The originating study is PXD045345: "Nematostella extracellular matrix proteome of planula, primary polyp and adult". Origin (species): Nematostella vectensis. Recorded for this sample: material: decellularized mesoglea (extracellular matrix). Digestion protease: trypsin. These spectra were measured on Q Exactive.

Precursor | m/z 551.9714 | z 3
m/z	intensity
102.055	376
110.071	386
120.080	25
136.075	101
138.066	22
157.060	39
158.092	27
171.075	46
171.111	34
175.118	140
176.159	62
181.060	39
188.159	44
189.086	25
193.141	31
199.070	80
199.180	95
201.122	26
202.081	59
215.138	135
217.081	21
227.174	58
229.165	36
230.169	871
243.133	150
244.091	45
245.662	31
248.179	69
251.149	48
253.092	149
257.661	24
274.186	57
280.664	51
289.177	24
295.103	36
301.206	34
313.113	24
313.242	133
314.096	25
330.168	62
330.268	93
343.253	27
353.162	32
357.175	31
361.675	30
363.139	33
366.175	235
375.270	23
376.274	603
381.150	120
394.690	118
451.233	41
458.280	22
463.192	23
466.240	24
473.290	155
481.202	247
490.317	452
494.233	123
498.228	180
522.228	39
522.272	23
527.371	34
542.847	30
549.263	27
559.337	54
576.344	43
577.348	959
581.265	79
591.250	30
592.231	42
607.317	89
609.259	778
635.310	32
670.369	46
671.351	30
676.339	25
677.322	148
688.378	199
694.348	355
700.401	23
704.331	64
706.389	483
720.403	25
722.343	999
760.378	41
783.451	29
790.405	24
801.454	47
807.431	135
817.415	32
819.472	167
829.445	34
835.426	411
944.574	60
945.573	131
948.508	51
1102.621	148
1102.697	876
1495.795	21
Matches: {"DLHDQLLLESNK(+229.16)": 0.99}
PTMs: a TMT 6/10/11-plex tag on K12; Calculated monoisotopic mass: 1652.8936 Da; Intensity explained: 72%; Precursor neutral mass: 1652.892 Da; Order not shown by the fragments: D1-H3
Peak annotations: y1 376.274, y2 490.317, y2++ 245.662, y3 577.348, y3++ 289.177, y4 706.389, y5 819.472, b3 366.175, b4 481.202, b5 609.259, b6 722.343, b6++ 361.675, b7 835.426, b8 948.508, y2-NH3 473.290, y3-H2O 559.337, y3-NH3++ 280.664, y4-H2O 688.378, b4-H2O 463.192, b5-H2O 591.250, b5-NH3 592.231, b6-H2O 704.331, b6-NH3++ 353.162, b7-H2O 817.415, a2 201.122, a5 581.265, a6 694.348, a7 807.431, int. ES-CO 189.086, int. ES-H2O 199.070, int. LL-CO 199.180, int. SN 202.081, int. LE-CO 215.138, int. ES 217.081, int. LL 227.174, int. LE 243.133, int. DQ 244.091, int. LH 251.149, int. HD 253.092, int. DQL 357.175, int. HDQ 381.150, int. LHDQ 494.233, immonium E 102.055, immonium H 110.071, whole tag 230.169